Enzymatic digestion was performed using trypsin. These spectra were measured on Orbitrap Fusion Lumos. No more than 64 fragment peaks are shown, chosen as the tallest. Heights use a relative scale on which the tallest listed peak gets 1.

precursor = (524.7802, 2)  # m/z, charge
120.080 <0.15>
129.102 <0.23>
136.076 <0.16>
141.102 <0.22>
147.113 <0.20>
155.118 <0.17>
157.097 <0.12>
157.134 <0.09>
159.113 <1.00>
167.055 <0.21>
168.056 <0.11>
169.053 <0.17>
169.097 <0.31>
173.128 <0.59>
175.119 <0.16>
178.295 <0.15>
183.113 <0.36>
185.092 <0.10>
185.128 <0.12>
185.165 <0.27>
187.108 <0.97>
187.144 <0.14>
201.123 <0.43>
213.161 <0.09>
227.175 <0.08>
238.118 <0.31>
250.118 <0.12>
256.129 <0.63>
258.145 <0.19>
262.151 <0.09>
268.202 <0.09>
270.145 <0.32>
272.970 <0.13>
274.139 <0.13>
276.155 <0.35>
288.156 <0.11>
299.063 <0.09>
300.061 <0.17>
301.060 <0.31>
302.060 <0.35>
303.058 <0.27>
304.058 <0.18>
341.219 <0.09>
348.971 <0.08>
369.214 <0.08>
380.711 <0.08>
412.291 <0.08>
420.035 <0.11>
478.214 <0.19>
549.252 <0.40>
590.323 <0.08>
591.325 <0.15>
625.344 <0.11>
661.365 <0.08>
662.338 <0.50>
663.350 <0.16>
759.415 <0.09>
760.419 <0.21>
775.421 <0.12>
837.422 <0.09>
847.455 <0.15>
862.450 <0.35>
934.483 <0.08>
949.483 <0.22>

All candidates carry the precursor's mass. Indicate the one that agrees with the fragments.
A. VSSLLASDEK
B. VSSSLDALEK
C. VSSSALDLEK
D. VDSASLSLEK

A, i.e. VSSLLASDEK.

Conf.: 0.99
Annotated peaks: 147.11 = y1 | 276.16 = y2 | 478.21 = y4 | 549.25 = y5 | 662.34 = y6 | 775.42 = y7 | 862.45 = y8 | 949.48 = y9 | 187.11 = b2 | 274.14 = b3 | 129.10 = y1-H2O | 258.15 = y2-H2O | 169.10 = b2-H2O | 256.13 = b3-H2O | 369.21 = b4-H2O | 159.11 = a2 | 157.13 = internal-LA-CO | 173.13 = internal-SL-CO | 183.11 = internal-SL-H2O | 185.13 = internal-LA | 201.12 = internal-SL | 227.18 = internal-LL | 270.15 = internal-SSL-H2O | 288.16 = internal-SSL